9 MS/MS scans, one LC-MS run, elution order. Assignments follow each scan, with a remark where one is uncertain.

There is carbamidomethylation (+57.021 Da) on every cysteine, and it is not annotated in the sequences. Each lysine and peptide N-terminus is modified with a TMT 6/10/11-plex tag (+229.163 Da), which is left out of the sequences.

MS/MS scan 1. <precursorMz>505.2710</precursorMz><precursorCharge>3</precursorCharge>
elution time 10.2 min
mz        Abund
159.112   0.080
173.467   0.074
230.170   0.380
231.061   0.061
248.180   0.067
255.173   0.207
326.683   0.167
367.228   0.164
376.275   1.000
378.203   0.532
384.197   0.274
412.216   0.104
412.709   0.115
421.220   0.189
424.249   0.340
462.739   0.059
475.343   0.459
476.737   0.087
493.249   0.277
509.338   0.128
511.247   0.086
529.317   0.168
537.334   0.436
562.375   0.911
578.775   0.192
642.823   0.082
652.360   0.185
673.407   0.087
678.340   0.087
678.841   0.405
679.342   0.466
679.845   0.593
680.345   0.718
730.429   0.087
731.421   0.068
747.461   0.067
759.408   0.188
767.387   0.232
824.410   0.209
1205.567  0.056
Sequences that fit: unknown
Observed mass: 1512.791 Da

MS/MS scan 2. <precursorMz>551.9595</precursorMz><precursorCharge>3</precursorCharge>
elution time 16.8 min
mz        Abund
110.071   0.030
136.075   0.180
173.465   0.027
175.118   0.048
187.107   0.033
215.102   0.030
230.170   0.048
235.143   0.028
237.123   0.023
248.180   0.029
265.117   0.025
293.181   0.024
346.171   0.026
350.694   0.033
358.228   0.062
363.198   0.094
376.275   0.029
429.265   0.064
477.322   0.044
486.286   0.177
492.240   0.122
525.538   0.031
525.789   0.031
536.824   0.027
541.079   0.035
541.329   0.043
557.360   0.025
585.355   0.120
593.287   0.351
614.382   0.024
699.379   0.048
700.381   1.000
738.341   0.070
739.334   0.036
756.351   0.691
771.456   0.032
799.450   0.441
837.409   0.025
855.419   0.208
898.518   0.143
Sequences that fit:
- QAGVDVVYTETSR - 0.99
Theoretical neutral mass: 1652.8573 Da | Matched intensity: 89% | Observed mass: 1652.857 Da
Fragment annotation:
- 136.08: imm(Y)
- 175.12: y1+
- 187.11: int. VD-CO
- 215.10: int. VD
- 230.17: whole tag
- 237.12: int. YT-CO
- 265.12: int. YT
- 346.17: y3-NH3+
- 358.23: b1+
- 363.20: y3+
- 429.27: b2+
- 486.29: b3+
- 492.24: y4+
- 557.36: a4+
- 585.36: b4+
- 593.29: y5+
- 700.38: b5+
- 738.34: y6-H2O+
- 756.35: y6+
- 771.46: a6+
- 799.45: b6+
- 837.41: y7-H2O+
- 855.42: y7+
- 898.52: b7+

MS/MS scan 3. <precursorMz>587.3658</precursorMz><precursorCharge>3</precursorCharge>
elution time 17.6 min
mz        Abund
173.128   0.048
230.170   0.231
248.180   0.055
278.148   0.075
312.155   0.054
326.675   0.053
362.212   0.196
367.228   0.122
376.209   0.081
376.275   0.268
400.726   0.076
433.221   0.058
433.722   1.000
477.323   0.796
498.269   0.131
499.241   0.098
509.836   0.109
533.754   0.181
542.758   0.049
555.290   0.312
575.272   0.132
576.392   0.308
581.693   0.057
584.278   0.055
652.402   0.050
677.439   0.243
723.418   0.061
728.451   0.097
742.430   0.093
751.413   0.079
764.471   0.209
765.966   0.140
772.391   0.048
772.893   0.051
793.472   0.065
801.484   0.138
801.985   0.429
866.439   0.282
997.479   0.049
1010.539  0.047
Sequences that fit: no reliable match
Observed mass: 1759.076 Da

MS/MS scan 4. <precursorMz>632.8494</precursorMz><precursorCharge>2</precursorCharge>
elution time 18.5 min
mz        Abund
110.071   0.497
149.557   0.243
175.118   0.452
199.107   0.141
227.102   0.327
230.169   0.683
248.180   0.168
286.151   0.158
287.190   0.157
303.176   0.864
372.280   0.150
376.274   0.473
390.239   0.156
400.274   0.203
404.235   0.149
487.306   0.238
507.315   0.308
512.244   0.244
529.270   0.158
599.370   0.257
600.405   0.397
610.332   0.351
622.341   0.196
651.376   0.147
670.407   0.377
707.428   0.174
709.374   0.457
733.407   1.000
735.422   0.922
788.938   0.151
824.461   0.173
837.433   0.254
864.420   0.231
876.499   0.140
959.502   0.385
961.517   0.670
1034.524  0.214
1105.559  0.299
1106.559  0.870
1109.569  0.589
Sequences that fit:
- GLSFTPEQR isolated at M+1 - 0.99
Theoretical neutral mass: 1262.6822 Da | Matched intensity: 38% | Observed mass: 1263.684 Da (M+1 peak)
Fragment annotation:
- 175.12: y1+
- 230.17: whole tag
- 286.15: y2-NH3+
- 287.19: b1+
- 303.18: y2+
- 372.28: a2+
- 400.27: b2+
- 487.31: b3+
- 512.24: y4-NH3+
- 529.27: y4+
- 707.43: a5+
- 735.42: b5+
- 864.42: y7+
- 961.52: b7+

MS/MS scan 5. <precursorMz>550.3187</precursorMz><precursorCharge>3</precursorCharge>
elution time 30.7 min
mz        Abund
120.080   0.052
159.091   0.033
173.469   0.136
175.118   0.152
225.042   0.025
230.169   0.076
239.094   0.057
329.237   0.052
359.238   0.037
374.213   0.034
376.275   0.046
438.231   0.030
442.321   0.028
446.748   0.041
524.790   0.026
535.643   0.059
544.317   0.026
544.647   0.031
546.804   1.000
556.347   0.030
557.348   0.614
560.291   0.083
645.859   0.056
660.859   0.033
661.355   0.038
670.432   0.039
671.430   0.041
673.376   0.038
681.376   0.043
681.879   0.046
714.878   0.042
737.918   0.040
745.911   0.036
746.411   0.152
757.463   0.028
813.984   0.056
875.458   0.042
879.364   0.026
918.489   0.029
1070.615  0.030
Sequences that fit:
- VIDISPTIAEAIR and a sodium ion in place of a proton (+21.982 Da), position not fixed by the fragments - 0.90
Observed mass: 1647.934 Da
Fragment annotation:
- 175.12: y1+
- 230.17: whole tag
- 329.24: b1+
- 359.24: y3+
- 438.23: y8-NH3++
- 442.32: b2+
- 446.75: y8++
- 544.32: precursor-H2O+++
- 544.65: precursor-NH3+++
- 546.80: y10++
- 557.35: b3+
- 660.86: y12++
- 661.36: y12++ M+1
- 670.43: b4+
- 757.46: b5+
- 875.46: y8-NH3+

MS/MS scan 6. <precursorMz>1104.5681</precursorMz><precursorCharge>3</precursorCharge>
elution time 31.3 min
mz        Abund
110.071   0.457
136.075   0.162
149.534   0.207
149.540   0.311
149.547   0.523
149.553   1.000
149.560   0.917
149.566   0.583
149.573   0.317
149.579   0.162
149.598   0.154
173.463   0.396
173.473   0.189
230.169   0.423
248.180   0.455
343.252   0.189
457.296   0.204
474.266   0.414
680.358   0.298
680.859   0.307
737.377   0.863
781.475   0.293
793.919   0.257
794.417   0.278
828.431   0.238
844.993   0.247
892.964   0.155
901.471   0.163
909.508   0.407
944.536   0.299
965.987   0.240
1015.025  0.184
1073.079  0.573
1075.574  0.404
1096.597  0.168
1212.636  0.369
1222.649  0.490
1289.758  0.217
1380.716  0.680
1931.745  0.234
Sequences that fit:
- LNPLNYMFHNISQEPAPNQSQALPTTR isolated at M+1 - 0.99
Theoretical neutral mass: 3309.6767 Da | Matched intensity: 50% | Observed mass: 3310.682 Da (M+1 peak)
Fragment annotation:
- 110.07: imm(H)
- 136.08: imm(Y)
- 230.17: whole tag
- 343.25: b1+
- 457.30: b2+
- 474.27: y4+
- 680.36: b9++
- 680.86: b9++ M+1
- 737.38: b10++
- 781.48: b5+
- 793.92: b11++
- 794.42: b11++ M+1
- 828.43: b12-H2O++
- 892.96: b13-NH3++
- 901.47: b13++
- 944.54: b6+
- 965.99: b14++
- 1075.57: b7+
- 1212.64: y11+
- 1222.65: b8+
- 1380.72: y13+

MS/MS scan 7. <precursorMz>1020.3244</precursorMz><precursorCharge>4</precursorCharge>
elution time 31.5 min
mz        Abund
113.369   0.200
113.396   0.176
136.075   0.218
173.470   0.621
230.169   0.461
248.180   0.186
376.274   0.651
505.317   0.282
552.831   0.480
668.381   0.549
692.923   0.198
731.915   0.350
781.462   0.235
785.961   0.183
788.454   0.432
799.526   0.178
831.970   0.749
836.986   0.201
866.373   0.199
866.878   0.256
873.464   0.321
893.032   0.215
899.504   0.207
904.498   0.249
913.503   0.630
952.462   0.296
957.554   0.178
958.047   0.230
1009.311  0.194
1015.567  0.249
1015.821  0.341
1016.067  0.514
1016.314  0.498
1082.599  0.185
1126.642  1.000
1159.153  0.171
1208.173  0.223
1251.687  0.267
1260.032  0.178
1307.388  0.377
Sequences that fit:
- AGGGFQKPFNLSYPLQELTGETQLSRPQVVK isolated at M+1 - 0.90
Theoretical neutral mass: 4076.2667 Da | Matched intensity: 63% | Observed mass: 4077.268 Da (M+1 peak)
Fragment annotation:
- 136.08: imm(Y)
- 230.17: whole tag
- 376.27: y1+
- 552.83: b7++
- 692.92: y10++
- 731.92: b10++
- 785.96: y12++
- 788.45: b11++
- 799.53: y5+
- 831.97: b12++
- 893.03: y14++
- 904.50: b13-H2O++
- 913.50: b13++
- 957.55: y15++
- 1015.57: precursor-H2O++++
- 1015.82: precursor-NH3++++
- 1016.07: precursor-NH3++++ M+1
- 1016.31: precursor-NH3++++ M+2
- 1082.60: b16++
- 1126.64: y18++
- 1208.17: y19++
- 1251.69: y20++

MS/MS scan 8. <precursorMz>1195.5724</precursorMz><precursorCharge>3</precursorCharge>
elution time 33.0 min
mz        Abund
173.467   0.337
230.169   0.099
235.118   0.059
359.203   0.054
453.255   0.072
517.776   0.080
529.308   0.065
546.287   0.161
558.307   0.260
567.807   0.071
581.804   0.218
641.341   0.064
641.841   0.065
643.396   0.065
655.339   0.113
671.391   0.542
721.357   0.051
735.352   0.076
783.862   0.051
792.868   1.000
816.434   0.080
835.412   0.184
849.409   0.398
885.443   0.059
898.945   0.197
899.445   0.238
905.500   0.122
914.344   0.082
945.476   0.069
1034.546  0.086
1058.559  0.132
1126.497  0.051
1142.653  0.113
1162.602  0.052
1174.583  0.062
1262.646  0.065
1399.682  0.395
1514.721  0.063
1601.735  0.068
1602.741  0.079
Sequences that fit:
- AQEIPHEGAFCDLVWSDPEDIETWAVSPR isolated at M+1 - 0.99
Theoretical neutral mass: 3582.6928 Da | Matched intensity: 80% | Observed mass: 3583.695 Da (M+1 peak)
Fragment annotation:
- 230.17: whole tag
- 235.12: int. PH
- 359.20: y3+
- 453.26: b6++
- 517.78: b7++
- 529.31: y5+
- 546.29: b8++
- 558.31: b3+
- 581.80: b9++
- 643.40: a4+
- 655.34: b10++
- 671.39: b4+
- 735.35: b11++
- 783.86: b12-H2O++
- 792.87: b12++
- 816.43: y7+
- 849.41: b13++
- 898.95: b14++
- 899.45: b14++ M+1
- 905.50: b6+
- 945.48: y8+
- 1034.55: b7+
- 1058.56: y9+
- 1162.60: b9+
- 1399.68: y12+
- 1514.72: y13+
- 1601.74: y14+
- 1602.74: y14+ M+1

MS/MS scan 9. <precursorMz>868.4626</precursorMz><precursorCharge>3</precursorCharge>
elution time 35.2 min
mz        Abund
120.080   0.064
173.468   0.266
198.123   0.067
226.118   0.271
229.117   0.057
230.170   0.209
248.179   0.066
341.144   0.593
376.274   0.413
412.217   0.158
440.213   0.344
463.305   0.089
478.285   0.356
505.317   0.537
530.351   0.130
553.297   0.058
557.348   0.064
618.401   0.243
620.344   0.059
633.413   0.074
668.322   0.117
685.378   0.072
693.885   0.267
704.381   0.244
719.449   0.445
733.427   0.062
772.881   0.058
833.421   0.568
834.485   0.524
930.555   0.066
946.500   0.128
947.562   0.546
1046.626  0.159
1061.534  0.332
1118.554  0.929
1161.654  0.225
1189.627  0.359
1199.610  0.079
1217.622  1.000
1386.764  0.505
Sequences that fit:
- FTPEELDGVPQDVLDTLEK - 0.99
Theoretical neutral mass: 2602.3784 Da | Matched intensity: 85% | Observed mass: 2602.366 Da
Fragment annotation:
- 120.08: imm(F)
- 198.12: int. PQ-CO
- 226.12: int. PQ
- 229.12: int. LD
- 230.17: whole tag
- 341.14: int. PQD
- 376.27: y1+
- 440.21: int. VPQD
- 478.29: b2+
- 505.32: y2+
- 553.30: int. PQDVL
- 618.40: y3+
- 668.32: int. PQDVLD
- 685.38: y10-NH3++
- 693.89: y10++
- 704.38: b4+
- 719.45: y4+
- 833.42: b5+
- 946.50: b6+
- 947.56: y6+
- 1046.63: y7+
- 1061.53: b7+
- 1118.55: b8+
- 1161.65: y8+
- 1189.63: a9+
- 1199.61: b9-H2O+
- 1217.62: b9+
- 1386.76: y10+

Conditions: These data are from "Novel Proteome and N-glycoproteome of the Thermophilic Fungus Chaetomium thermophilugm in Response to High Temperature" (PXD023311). The sample under study is from Thermochaetoides thermophila. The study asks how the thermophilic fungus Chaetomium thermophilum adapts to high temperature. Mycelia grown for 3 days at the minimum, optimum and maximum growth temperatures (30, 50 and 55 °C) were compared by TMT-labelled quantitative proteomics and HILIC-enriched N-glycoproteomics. The sample: strain: CGMCC 3.17990; material: mycelium; medium: CCM medium; time: 3 days growth; temperature: 30, 50 and 55 °C mixed in one TMT set; fraction: 9. Peptides were produced with trypsin as the protease. The spectra come from Q Exactive Plus, and fragmentation was by HCD.